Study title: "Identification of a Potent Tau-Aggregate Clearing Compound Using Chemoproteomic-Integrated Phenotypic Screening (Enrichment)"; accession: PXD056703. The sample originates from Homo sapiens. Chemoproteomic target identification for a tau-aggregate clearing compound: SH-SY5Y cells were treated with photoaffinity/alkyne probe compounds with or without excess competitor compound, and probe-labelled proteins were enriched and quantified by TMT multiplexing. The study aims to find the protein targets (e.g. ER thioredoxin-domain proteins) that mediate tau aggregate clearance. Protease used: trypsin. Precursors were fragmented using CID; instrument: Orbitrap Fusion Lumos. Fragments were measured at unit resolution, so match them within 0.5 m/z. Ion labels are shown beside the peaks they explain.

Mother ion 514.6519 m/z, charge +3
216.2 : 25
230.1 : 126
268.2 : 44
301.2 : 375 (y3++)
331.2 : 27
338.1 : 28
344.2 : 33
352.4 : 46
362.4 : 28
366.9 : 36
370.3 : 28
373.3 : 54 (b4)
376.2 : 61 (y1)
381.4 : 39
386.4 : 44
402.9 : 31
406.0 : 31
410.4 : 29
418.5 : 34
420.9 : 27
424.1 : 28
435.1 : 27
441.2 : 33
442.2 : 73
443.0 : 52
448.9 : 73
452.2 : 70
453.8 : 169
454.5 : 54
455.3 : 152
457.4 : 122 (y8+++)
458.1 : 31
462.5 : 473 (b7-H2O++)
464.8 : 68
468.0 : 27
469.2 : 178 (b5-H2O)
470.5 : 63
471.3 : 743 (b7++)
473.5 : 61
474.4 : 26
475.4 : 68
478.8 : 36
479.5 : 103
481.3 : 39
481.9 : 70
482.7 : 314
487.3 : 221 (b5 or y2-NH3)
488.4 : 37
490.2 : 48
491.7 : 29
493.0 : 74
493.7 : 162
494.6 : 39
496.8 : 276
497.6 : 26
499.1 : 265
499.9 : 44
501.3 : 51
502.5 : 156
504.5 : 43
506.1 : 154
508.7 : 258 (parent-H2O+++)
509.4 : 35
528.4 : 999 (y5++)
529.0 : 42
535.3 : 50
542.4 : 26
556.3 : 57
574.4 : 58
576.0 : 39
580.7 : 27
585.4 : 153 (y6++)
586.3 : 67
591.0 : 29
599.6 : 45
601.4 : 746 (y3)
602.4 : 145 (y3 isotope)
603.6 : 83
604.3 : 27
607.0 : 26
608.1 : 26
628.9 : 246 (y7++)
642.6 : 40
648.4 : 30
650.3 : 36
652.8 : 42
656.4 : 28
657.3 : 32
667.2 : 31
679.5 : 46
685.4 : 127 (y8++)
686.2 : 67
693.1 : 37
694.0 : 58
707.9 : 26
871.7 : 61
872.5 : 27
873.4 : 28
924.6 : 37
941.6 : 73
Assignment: ATLSNPK[TMT6plex]PQK[TMT6plex] (0.99)
Formula: C63[13C]8H122N16[15N]2O19
Calculated monoisotopic mass: 1540.9343 Da
Explained intensity: 49%
Backbone bonds with an ion: 6 of 9
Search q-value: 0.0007
Source protein: Chromosome alignment-maintaining phosphoprotein 1 (CHAMP1, Q96JM3)
Position in protein: 220-229
Measured neutral mass: 1540.934 Da
Residues whose order the peaks leave open: A1-T2, P6-K7, P8-Q9